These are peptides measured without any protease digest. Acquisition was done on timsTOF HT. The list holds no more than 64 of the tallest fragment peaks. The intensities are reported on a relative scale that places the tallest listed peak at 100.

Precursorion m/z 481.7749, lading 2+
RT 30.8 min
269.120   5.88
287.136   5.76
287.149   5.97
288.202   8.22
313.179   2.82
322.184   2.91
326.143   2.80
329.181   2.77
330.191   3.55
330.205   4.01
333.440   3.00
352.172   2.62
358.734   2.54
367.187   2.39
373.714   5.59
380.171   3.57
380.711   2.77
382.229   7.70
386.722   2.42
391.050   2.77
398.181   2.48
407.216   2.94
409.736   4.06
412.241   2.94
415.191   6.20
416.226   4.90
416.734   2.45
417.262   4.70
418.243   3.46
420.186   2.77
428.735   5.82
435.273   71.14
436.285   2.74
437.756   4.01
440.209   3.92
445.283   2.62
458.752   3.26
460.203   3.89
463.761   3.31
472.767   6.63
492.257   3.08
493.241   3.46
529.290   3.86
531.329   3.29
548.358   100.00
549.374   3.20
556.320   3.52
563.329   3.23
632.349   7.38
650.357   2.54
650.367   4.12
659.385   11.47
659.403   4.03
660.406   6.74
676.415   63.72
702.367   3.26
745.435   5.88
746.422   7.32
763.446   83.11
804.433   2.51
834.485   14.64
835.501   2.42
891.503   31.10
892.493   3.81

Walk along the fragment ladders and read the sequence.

A precursor at m/z 481.7749 with charge 2+ means a neutral mass of 961.535 Da.

y series read C-terminus first; origin at water plus a proton (19.018):
y2 288.202: +269.184 = a gap that could be L/I + R
y3 435.273: +147.071 = F
y4 548.358: +113.085 = L/I
y5 676.415: +128.057 = Q
y6 763.446: +87.031 = S
y7 834.485: +71.039 = A
y8 891.503: +57.018 = G
Last y ion to whole peptide (MH+): 71.04 = A

b series (read from the N-terminus; start 1.007, a proton):
b? 287.136: +286.129 = an unassigned stretch
b? 415.191: +128.055 = Q

Putting the steps together: AGASQLF<269.184>. This is not a full sequence. L stands for leucine or isoleucine, which have the same mass.

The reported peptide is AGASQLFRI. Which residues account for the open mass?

Gap 269.184 -> RI (269.185)
The whole peptide comes to 961.535 Da, against 961.535 measured.

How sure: confident
Fragment annotation:
269.120	b4-H2O
287.136	b4
288.202	y2
329.181	int SQL
330.191	y5-NH3++
373.714	y6-NH3++
382.229	y6++
407.216	b8-H2O++
415.191	b5
416.226	b8++
417.262	y3-H2O
418.243	y3-NH3
435.273	y3
472.767	p-H2O++
531.329	y4-NH3
548.358	y4
659.385	y5-NH3
676.415	y5
745.435	y6-H2O
746.422	y6-NH3
763.446	y6
834.485	y7
891.503	y8